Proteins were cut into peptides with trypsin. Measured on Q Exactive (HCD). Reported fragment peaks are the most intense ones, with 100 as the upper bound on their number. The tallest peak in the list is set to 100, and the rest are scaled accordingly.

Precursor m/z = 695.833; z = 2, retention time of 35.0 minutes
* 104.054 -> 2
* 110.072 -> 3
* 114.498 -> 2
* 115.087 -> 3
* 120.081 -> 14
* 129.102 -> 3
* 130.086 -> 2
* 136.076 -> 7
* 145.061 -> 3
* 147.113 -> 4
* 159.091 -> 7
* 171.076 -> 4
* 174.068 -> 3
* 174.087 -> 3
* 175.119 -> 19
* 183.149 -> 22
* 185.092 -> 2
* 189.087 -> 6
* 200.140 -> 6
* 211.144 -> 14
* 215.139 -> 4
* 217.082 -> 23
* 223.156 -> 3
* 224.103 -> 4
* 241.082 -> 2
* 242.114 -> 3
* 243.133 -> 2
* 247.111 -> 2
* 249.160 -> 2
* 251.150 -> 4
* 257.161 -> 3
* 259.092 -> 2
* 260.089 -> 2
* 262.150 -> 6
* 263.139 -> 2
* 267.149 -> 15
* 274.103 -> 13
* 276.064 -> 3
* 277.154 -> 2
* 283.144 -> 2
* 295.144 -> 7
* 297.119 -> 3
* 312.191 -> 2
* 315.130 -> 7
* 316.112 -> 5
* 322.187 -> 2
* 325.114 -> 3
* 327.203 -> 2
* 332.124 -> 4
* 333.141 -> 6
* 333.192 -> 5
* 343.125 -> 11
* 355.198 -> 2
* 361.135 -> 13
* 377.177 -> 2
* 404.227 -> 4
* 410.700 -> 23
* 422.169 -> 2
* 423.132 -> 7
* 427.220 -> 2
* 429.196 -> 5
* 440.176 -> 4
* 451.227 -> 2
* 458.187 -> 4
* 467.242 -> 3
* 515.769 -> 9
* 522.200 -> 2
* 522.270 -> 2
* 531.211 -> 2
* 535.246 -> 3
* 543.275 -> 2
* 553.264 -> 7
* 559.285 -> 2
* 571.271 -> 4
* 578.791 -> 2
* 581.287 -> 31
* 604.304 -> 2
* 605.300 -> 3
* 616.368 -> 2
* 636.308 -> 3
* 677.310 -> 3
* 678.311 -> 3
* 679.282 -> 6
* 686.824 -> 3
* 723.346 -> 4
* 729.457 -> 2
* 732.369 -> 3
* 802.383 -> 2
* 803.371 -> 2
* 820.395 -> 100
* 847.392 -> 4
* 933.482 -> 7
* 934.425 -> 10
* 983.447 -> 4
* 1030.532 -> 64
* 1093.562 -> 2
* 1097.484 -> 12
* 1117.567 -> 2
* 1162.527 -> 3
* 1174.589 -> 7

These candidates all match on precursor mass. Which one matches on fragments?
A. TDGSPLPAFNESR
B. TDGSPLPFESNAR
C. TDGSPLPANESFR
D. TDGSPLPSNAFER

(D)
The b and y ions that match come to 17 for A, 16 for B, 17 for C and 19 for D.

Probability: 0.99
Fragment matches: 120.081 = imm(F), 145.061 = int GS, 175.119 = y1, 183.149 = int PL-CO, 185.092 = int SP, 189.087 = a2, 211.144 = int PL, 217.082 = b2, 224.103 = int GSP-H2O, 242.114 = int GSP, 260.089 = int DGS, 274.103 = b3, 333.141 = a4, 343.125 = b4-H2O, 355.198 = int GSPL, 361.135 = b4, 410.700 = y7^2+, 440.176 = b5-H2O, 451.227 = y3, 458.187 = b5, 467.242 = y8^2+, 515.769 = y9^2+, 522.270 = y4, 543.275 = a6, 553.264 = b6-H2O, 559.285 = y10^2+, 571.271 = b6, 578.791 = y11-H2O^2+, 636.308 = y5, 686.824 = precursor-H2O^2+, 723.346 = y6, 802.383 = y7-H2O, 803.371 = y7-NH3, 820.395 = y7, 933.482 = y8, 1030.532 = y9, 1117.567 = y10, 1174.589 = y11